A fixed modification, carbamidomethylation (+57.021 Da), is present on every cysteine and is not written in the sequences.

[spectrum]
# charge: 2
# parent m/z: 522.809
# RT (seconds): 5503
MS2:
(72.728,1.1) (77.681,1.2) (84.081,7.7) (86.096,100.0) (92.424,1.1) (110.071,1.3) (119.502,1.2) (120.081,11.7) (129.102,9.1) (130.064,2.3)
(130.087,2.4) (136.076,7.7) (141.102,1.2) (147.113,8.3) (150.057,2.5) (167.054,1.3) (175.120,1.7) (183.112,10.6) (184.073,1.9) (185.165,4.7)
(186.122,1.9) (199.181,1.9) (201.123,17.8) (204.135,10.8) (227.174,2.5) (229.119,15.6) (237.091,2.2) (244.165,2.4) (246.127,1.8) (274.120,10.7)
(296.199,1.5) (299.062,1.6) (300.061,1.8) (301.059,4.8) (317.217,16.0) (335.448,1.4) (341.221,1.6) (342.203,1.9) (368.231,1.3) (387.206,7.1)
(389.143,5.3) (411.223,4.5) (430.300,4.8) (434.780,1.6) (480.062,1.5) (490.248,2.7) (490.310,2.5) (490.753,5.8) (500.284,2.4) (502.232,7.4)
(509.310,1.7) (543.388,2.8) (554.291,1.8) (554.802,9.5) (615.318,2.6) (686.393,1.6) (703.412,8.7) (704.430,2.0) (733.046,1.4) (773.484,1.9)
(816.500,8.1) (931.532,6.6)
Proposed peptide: IDLCLILGK (confidence 0.99)
Modifications: only the fixed ones; Molecular formula: C47H85N11O13S; Calculated mass: 1043.6049 Da; Intensity explained: 69%; Backbone bonds with an ion: 8 of 8; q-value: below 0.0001; Residues whose order the peaks leave open: none
Peak labels:
- 147.113: y1
- 204.135: y2
- 317.217: y3
- 430.300: y4
- 543.388: y5
- 703.412: y6
- 816.500: y7
- 931.532: y8
- 229.119: b2
- 342.203: b3
- 502.232: b4
- 615.318: b5
- 129.102: y1-H2O
- 130.087: y1-NH3
- 186.122: y2-H2O
- 686.393: y6-NH3
- 201.123: a2
- 199.181: internal-LI-CO
- 227.174: internal-LI
- 246.127: internal-LC-CO
- 274.120: internal-LC
- 387.206: internal-LCL
- 84.081: imm(K-NH3)
- 86.096: imm(L/I)

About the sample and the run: Material from Saccharomyces cerevisiae was analysed. Sample details: strain: S288c (ATCC 204508); material: tryptic digest of whole cells with spiked-in protein digests; spike-in mixture: sample 1. Digest: trypsin. Which instrument and fragmentation? Q Exactive and HCD.